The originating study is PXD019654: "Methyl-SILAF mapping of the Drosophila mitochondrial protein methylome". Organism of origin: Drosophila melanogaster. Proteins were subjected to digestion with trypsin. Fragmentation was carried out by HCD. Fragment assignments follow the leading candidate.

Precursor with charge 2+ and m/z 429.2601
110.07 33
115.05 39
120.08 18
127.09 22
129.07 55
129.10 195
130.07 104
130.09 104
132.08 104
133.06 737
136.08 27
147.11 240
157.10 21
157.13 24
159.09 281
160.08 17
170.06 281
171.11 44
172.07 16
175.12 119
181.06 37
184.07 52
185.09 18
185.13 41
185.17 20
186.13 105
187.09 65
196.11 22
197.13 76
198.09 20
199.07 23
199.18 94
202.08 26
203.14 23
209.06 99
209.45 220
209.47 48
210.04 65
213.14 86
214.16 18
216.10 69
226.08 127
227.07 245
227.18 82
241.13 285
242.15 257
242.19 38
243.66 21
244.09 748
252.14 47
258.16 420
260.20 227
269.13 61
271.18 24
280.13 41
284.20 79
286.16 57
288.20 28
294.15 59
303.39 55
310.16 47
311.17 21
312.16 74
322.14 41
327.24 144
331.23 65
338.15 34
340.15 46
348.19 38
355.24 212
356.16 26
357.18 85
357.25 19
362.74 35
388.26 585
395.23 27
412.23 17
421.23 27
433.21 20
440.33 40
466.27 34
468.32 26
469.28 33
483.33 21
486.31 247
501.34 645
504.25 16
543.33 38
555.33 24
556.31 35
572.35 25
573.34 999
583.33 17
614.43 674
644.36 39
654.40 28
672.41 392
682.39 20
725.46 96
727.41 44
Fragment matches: y1 +K at 147.11, y2 +L at 260.20, y3 +A at 331.23, y4 +G at 388.26, y5 +I at 501.34, y6 +I at 614.43, b2 +DQ at 244.09, b3 +I at 357.18, y1-H2O at 129.10, y1-NH3 at 130.09, y2-H2O at 242.19, y7-NH3 at 725.46, b2-H2O at 226.08, b2-NH3 at 227.07, b3-NH3 at 340.15, a2 at 216.10, internal-IGA at 242.15, internal-IIG at 284.20, internal-QII at 355.24
Candidate: DQIIGALK
Estimated confidence: 0.99
PTMs: none
Calculated monoisotopic mass: 856.5018 Da
Intensity explained: 41%
Backbone bonds with an ion: 6 of 7
Taxon: Drosophila melanogaster
Precursor neutral mass: 856.506 Da
Order not fixed by the main ion series: D1-Q2